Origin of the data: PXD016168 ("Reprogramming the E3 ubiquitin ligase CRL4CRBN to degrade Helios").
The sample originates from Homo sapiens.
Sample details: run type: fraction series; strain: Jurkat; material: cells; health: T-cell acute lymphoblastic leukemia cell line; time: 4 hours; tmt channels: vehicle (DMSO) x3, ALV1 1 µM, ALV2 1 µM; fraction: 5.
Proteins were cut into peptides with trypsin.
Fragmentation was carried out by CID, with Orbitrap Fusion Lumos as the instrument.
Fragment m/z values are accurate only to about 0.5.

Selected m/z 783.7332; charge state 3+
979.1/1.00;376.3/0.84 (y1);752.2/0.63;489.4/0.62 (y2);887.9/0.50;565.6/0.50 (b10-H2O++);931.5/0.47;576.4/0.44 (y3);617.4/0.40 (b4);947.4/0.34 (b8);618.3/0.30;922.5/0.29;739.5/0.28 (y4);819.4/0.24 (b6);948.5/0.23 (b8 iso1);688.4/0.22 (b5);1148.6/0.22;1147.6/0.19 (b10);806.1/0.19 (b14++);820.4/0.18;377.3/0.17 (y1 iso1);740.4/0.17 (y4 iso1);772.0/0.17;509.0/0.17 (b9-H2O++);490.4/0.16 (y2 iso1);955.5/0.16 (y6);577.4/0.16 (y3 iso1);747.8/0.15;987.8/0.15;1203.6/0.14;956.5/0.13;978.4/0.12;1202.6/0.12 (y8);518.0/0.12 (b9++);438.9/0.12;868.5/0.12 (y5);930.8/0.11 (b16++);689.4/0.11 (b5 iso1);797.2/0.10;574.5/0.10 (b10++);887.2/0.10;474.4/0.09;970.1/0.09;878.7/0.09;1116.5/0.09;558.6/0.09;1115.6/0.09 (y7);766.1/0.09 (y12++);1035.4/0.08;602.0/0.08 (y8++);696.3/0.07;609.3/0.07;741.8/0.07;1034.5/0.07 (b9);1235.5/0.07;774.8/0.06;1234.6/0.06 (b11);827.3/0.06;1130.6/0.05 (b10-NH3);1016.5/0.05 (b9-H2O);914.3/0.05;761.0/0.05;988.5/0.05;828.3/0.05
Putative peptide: [TMT6plex]-NSSVAMGASLSC[Carbamidomethyl]SEYSLK[TMT6plex]
Probability correct: 0.99
Next best: none
Formula: C93[13C]8H167N23[15N]2O34S2
Mass error: +0.8 ppm
Species: Homo sapiens
Observed mass: 2348.178 Da
Residues the ladder does not order: N1-V4, G7-A8